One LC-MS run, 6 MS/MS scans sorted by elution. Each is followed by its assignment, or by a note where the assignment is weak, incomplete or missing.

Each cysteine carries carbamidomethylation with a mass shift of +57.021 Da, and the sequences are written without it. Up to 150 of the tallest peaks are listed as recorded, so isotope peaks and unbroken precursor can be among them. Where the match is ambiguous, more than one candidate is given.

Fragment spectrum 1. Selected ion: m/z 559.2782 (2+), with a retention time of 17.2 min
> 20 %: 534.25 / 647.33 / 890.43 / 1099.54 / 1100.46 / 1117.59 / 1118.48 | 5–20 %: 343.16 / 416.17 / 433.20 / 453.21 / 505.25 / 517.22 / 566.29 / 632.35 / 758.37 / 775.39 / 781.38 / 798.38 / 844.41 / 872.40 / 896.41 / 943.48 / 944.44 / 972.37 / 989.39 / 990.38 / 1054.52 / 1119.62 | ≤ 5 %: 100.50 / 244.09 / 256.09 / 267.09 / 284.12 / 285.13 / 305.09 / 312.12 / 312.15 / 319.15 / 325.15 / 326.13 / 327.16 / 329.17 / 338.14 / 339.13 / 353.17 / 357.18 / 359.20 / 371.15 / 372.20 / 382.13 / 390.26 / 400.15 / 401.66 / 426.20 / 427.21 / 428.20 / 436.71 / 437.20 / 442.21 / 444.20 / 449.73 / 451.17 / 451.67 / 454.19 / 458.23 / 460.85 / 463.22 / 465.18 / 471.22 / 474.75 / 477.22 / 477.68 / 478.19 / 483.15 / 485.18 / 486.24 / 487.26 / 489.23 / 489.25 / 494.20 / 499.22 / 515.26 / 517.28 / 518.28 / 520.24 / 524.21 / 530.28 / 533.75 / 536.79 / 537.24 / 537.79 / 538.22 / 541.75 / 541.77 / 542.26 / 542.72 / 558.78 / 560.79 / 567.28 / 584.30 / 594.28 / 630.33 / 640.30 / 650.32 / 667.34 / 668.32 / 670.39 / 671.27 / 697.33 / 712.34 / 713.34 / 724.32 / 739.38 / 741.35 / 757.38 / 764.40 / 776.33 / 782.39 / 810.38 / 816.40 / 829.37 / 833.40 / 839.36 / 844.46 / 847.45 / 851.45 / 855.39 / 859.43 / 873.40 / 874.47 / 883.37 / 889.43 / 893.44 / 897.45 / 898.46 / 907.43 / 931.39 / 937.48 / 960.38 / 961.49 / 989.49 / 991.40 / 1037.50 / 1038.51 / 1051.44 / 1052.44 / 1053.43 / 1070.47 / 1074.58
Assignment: unknown

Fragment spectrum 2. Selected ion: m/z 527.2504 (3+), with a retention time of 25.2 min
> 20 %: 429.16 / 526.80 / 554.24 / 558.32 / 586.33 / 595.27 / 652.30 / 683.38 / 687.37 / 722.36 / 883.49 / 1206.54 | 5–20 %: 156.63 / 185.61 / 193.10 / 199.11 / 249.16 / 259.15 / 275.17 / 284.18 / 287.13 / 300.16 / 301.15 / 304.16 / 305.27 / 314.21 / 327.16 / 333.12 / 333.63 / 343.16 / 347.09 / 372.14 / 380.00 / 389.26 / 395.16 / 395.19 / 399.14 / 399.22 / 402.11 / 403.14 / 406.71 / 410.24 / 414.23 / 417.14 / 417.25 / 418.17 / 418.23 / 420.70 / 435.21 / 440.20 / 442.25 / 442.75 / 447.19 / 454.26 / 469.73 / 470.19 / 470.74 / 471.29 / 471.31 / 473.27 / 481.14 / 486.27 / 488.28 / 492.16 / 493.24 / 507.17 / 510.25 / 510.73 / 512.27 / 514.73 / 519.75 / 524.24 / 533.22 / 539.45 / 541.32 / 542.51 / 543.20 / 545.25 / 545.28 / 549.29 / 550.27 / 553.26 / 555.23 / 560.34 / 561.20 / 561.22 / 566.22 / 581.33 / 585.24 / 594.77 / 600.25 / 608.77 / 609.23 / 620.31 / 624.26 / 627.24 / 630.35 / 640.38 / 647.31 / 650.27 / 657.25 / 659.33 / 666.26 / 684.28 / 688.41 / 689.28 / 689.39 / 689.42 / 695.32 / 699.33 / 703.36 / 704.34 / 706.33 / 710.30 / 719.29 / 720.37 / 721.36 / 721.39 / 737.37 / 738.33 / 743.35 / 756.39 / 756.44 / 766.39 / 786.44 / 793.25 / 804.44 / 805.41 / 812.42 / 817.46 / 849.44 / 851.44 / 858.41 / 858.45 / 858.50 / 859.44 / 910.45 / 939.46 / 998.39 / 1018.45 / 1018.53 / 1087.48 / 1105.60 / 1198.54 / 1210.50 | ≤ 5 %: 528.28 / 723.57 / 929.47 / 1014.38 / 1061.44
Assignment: LYPTSCHTACTLR
Chance of being right: 0.90
PTMs: only the fixed ones
Mass error: +0.7 ppm
Matched intensity: 20%
Peak assignments:
652.30  y11(2+)
1206.54  y10
595.27  y10-17(2+)
721.36  y6
420.70  y7-18(2+)
684.28  internal-PTSCHT
1018.45  y8
594.77  y10-18(2+)
259.15  b2-18
399.14  internal-CHT
249.16  a2
703.36  y6-18
1087.48  y9-18
553.26  y9(2+)
333.12  internal-TAC
549.29  y4
704.34  y6-17
620.31  y5
858.41  y7

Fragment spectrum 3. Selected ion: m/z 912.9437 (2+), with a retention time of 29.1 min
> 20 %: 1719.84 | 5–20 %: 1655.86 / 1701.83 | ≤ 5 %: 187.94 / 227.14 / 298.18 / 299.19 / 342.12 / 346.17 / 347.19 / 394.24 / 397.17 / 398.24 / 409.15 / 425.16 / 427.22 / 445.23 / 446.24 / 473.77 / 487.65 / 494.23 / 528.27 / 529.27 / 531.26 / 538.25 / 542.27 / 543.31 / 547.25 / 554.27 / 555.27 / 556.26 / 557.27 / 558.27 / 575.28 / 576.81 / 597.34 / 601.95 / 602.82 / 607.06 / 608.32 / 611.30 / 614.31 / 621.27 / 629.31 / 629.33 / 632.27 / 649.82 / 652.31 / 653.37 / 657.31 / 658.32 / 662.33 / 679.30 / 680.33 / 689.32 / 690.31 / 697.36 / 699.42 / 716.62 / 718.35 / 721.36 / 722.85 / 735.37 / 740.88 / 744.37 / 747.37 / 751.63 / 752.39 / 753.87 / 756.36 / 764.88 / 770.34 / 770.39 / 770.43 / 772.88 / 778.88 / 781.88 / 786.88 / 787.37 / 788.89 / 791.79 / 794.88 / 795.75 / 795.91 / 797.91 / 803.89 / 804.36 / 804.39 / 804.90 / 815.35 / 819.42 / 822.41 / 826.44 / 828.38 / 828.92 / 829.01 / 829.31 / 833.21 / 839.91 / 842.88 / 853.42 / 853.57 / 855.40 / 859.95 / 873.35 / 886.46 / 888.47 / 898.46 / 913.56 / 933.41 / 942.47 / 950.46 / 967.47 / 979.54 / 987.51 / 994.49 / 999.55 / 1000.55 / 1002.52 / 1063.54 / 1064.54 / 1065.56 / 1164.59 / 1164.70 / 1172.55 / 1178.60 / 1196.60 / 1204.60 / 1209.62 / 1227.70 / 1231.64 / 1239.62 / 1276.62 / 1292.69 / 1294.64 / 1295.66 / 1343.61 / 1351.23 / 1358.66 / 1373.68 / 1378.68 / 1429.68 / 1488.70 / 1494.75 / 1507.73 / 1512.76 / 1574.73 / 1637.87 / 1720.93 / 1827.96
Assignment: unidentified

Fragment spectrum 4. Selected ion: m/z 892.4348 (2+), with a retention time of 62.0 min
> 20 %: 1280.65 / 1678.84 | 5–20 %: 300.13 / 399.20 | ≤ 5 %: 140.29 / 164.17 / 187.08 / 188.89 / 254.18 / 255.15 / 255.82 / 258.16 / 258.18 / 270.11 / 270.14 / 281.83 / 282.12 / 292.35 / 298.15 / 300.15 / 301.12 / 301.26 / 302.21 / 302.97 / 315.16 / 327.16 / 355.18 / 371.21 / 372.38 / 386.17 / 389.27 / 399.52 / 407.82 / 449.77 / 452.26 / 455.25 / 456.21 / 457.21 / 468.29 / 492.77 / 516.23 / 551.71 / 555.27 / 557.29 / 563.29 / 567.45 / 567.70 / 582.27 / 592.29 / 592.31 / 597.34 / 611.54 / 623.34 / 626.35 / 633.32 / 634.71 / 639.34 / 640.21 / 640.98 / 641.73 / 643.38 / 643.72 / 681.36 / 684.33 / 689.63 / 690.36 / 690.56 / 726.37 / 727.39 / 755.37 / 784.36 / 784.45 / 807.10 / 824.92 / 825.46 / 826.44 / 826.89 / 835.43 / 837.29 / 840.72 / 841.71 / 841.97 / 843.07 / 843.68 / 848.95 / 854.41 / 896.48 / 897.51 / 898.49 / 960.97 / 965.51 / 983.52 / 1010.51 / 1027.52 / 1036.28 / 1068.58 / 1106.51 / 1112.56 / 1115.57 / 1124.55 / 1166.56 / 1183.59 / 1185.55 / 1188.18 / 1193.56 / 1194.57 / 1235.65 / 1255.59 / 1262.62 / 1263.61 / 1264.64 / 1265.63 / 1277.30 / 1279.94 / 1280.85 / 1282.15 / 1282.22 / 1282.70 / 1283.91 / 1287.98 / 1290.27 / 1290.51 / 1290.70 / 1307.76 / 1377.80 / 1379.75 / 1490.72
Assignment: none found

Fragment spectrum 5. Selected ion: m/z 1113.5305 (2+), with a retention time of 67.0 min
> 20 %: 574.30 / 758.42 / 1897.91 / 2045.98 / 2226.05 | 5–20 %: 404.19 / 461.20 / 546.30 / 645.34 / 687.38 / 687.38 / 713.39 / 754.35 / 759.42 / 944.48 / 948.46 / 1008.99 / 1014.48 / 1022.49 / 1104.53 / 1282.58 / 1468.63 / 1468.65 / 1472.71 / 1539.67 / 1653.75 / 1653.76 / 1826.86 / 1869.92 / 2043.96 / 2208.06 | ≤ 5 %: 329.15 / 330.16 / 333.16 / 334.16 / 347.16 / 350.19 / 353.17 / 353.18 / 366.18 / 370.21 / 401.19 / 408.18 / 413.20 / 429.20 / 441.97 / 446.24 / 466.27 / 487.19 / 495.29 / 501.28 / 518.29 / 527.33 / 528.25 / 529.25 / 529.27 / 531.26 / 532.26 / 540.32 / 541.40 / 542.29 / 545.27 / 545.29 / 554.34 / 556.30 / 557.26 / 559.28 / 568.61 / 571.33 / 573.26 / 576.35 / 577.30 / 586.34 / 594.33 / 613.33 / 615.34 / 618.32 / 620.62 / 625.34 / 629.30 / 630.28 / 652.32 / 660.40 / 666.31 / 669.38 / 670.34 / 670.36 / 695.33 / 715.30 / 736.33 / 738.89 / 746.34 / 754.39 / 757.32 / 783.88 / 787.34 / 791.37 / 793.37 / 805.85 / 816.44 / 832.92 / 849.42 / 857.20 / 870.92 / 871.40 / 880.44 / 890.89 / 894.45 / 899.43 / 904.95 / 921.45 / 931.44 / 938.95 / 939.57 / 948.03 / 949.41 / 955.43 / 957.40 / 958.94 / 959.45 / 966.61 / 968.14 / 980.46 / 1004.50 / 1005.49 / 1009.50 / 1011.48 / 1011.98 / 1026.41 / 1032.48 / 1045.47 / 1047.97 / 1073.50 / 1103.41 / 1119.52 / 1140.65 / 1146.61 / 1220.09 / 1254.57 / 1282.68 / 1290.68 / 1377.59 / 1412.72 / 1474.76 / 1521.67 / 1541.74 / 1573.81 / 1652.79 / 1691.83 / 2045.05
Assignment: no peptide assigned

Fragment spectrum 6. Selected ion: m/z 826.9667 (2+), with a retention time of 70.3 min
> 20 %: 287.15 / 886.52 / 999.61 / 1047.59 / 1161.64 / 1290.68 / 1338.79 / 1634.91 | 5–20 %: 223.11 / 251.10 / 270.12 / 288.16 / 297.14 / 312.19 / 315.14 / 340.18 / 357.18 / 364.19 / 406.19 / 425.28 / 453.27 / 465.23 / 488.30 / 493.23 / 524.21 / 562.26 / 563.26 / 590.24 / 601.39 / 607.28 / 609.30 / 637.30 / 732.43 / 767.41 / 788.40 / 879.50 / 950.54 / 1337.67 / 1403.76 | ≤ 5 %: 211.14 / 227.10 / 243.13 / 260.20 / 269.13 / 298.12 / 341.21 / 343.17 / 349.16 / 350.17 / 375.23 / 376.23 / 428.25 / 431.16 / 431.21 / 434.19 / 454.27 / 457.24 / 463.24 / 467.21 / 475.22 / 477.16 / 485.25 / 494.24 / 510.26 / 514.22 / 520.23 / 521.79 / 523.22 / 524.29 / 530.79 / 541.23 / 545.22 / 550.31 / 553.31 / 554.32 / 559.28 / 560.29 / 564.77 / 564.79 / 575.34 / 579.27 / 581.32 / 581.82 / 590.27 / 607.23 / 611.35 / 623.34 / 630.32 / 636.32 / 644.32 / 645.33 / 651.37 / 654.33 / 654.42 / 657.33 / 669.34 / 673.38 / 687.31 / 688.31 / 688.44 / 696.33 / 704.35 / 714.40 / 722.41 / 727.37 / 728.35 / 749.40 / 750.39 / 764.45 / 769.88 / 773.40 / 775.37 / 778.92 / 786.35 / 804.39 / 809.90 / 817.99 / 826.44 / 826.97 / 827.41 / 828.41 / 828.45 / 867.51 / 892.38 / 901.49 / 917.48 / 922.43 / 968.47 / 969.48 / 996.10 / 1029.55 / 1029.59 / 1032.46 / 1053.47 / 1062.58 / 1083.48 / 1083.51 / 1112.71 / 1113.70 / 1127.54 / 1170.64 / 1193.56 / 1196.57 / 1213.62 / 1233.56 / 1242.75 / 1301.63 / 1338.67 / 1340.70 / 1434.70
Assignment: QWPELIPTLIESVK
Chance of being right: 0.90
PTMs: none
Mass error: +0.2 ppm
Matched intensity: 34%
Peak assignments:
1338.79  y12
886.52  y8
287.15  a2
999.61  y9
340.18  internal-PEL
524.21  b4-17
637.30  b5-17
315.14  b2
297.14  b2-18
767.41  b6
453.27  internal-PELI
575.34  y5
749.40  b6-18
554.32  internal-PTLIE
654.33  b5
750.39  b6-17
636.32  b5-18
298.12  b2-17
651.37  internal-PELIPT
826.97  precursor(2+)
523.22  b4-18
Apparently also in the isolation window: SYLENPAFMLLDLK (2+, m/z 827.44): b2 251.10, b3 364.19, y3 375.23, y4 488.30, b4 493.23, y5 601.39, b5 607.28, y6 732.43, y7 879.50, b8 922.43, y8 950.54, y9 1047.59, b9 1053.47, y10 1161.64, y11 1290.68, y12 1403.76

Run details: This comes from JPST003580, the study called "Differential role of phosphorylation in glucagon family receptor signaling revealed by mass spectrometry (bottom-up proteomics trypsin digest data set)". Organism(s): Homo sapiens. Sample conditions: strain: FreeStyle 293-F; material: cells; treatment: vehicle (DMSO); time: 10 min. The sample was digested using trypsin.